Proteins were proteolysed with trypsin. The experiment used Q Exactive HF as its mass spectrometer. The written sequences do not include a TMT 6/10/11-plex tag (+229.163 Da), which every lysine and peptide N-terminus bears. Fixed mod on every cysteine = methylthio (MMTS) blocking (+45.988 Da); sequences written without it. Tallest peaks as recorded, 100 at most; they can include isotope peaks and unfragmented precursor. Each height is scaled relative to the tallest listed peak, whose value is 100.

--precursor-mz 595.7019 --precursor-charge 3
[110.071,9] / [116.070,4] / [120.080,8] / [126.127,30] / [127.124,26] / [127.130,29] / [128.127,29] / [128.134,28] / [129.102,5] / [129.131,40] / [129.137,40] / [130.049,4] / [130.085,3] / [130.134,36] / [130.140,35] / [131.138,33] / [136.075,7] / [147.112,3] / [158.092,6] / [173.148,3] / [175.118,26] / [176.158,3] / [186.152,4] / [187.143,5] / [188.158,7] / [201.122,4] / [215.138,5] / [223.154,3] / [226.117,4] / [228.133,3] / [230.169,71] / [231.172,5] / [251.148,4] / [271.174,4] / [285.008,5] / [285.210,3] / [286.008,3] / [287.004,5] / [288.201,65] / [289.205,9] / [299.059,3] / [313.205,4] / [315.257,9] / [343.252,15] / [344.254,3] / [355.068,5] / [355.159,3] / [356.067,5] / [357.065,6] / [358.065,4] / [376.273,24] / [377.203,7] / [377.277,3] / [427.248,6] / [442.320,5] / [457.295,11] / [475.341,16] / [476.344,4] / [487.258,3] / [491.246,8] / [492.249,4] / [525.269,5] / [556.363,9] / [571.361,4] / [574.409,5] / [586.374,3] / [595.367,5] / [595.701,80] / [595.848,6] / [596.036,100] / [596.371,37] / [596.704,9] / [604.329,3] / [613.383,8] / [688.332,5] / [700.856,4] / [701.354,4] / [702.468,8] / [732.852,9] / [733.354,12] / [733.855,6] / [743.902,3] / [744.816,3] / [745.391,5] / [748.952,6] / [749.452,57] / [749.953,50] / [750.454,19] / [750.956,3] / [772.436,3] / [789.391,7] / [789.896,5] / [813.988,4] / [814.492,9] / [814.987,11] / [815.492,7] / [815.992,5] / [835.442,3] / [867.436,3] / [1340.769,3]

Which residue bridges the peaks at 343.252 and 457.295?
Taking the difference yields 114.043, in agreement with asparagine (N), residue mass 114.043.

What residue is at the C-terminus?
R, arginine.

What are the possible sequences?
1. INVGIGEIKDIR (confident, 99%)

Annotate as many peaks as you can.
[(126.127, "reporter ion"), (127.124, "reporter ion"), (127.130, "reporter ion"), (128.127, "reporter ion"), (128.134, "reporter ion"), (129.131, "reporter ion"), (129.137, "reporter ion"), (130.134, "reporter ion"), (130.140, "reporter ion"), (131.138, "reporter ion"), (158.092, "y1-NH3"), (175.118, "y1"), (228.133, "internal-GIG"), (230.169, "cleaved tag"), (231.172, "cleaved tag isotope"), (271.174, "y2-NH3"), (288.201, "y2"), (289.205, "y2 isotope"), (315.257, "a1"), (343.252, "b1"), (344.254, "b1 isotope"), (457.295, "b2"), (556.363, "b3"), (586.374, "internal-IKD"), (595.701, "precursor+++"), (596.036, "precursor+++ isotope"), (596.371, "precursor+++ 2nd isotope"), (596.704, "precursor+++ 3rd isotope"), (613.383, "b4"), (749.452, "b10++"), (749.953, "b10++ isotope"), (750.454, "b10++ 2nd isotope"), (750.956, "b10++ 3rd isotope")]

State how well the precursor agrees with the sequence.
m/z (calc) = 595.7048; error = -4.9 ppm.

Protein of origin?
Protein wntless homolog (Wls, Q6DID7, Mus musculus), residues 209 to 220 (not unique: other genes encoding it, 1).